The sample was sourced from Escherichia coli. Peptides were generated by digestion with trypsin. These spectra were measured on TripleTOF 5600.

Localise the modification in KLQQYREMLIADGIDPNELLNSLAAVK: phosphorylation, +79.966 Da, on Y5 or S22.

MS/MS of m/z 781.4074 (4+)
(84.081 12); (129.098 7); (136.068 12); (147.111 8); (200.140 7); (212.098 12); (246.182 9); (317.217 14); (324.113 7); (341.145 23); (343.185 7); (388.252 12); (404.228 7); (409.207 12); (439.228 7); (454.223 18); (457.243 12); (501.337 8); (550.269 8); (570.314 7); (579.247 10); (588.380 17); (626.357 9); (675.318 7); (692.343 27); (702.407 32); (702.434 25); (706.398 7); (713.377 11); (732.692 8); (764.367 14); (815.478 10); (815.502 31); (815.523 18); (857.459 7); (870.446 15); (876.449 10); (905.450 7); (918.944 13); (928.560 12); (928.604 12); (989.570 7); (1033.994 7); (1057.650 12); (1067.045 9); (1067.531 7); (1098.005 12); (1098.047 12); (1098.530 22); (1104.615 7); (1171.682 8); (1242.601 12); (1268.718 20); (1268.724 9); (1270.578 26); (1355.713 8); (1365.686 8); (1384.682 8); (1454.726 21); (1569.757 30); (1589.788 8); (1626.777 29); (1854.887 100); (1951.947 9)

Agreement with y7 at 702.407, y8 at 815.502 and b15 at 1854.887 is found for Y5 but not for S22. Site assignment: Y5 (KLQQY(ph)REMLIADGIDPNELLNSLAAVK).

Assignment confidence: 99%
Peak annotations: {"y1": 147.11, "y2": 246.18, "y3": 317.22, "y4": 388.25, "y5": 501.34, "y6": 588.38, "y7": 702.41, "y8": 815.50, "y11": 1171.68, "y12": 1268.72, "b9": 1270.58, "b10^2+": 692.34, "b11": 1454.73, "b12": 1569.76, "b13": 1626.78, "b14^2+": 870.45, "b15": 1854.89, "b16": 1951.95, "b18^2+": 1098.01, "y12-17^2+": 626.36, "b10-18": 1365.69, "b15-18^2+": 918.94, "a9": 1242.60, "int(PNE)": 341.15, "immonium K-17": 84.08}